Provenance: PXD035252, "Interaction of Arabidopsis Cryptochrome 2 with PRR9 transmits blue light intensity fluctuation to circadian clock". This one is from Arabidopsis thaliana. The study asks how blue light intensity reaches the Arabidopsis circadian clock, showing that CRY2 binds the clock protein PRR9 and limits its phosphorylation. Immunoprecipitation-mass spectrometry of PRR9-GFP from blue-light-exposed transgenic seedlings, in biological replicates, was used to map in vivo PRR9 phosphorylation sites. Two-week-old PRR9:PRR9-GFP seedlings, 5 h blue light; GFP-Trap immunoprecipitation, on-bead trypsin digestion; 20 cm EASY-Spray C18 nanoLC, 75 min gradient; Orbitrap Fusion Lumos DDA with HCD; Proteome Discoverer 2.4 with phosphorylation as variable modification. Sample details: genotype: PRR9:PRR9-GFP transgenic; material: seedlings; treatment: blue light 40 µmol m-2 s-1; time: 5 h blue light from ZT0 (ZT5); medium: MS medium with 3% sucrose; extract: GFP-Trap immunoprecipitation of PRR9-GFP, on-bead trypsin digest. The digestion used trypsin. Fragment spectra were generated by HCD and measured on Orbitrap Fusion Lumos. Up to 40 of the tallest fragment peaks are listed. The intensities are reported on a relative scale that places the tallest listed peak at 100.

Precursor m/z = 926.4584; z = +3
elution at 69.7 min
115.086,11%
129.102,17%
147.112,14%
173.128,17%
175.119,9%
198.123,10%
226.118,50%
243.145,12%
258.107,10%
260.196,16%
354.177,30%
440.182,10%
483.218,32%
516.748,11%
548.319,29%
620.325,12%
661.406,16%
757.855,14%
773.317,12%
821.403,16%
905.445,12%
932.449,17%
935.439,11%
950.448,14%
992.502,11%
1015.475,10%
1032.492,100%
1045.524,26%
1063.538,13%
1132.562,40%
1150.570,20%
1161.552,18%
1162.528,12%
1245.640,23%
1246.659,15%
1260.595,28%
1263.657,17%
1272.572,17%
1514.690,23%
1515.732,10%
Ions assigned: y1 +K at 147.112 | y2 +I at 260.196 | y6 at 620.325 | y8 +SN at 821.403 | y9 +N at 935.439 | y10 +P at 1032.492 | y10++ at 516.748 | y14 at 1514.690 | y14++ at 757.855 | b5 at 548.319 | b6 +I at 661.406 | b9 +EDS at 992.502 | b10 +A at 1063.538 | b11 +S at 1150.570 | b12 +L at 1263.657 | y1-H2O at 129.102 | y10-NH3 at 1015.475 | y12-NH3 at 1272.572 | b10-H2O at 1045.524 | b11-H2O at 1132.562 | b12-H2O at 1245.640 | a2 at 173.128 | int PQ-CO at 198.123 | int PQ at 226.118 | int QE at 258.107 | int PQQ at 354.177 | int PQQE at 483.218
ID: SLPLHIEDSASLPQQEPNSNSSGEIK (very strong)
Molecular formula: C117H189N33O45 | Calculated mass: 2776.3515 Da | Error: +0.7 ppm | Cleavages seen: 12 of 25 | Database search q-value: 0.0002 | Protein: SH3 domain-containing protein 1 (SH3P1, Q9C865) | Position in protein: 267-292 | Neutral mass: 2776.353 Da | Order taken from the database: S1-H5, E7-S9, P13-E16, S19-N20, S21-E24